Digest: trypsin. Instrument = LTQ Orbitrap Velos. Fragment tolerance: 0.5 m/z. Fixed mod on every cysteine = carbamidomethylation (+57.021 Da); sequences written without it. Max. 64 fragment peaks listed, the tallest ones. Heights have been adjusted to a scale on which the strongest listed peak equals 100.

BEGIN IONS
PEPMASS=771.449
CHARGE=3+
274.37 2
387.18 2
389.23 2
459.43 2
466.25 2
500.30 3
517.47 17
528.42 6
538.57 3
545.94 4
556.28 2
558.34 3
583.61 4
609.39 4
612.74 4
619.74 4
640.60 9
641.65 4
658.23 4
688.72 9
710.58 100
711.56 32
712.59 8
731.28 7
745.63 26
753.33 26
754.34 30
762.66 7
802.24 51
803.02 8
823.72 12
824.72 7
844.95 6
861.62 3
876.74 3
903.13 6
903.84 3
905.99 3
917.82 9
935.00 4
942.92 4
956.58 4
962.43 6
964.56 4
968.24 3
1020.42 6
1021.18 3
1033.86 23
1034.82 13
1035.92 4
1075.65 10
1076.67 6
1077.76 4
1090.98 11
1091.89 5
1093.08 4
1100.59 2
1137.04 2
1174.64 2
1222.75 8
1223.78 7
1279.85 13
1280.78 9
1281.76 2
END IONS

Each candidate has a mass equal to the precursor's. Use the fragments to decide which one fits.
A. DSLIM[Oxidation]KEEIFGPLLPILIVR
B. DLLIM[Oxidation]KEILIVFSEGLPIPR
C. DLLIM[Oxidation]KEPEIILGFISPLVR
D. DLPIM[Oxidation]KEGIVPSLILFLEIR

A: DSLIM[Oxidation]KEEIFGPLLPILIVR.

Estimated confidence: 0.99
Matched peaks: y2 (274.37) | y9++ (517.47) | y10++ (545.94) | b5-H2O (558.34) | y11++ (619.74) | b11++ (640.60) | b12++ (688.72) | y6 (710.58) | y6 isotope (711.56) | b13++ (745.63) | b14++ (802.24) | y7 (823.72) | y7 isotope (824.72) | y16++ (942.92) | b18++ (1020.42) | y9 (1033.86) | y9 isotope (1034.82) | b9 (1075.65) | b9 isotope (1076.67) | y10 or y19-NH3++ (1090.98) | b10 (1222.75) | b10 isotope (1223.78) | b11 (1279.85) | b11 isotope (1280.78)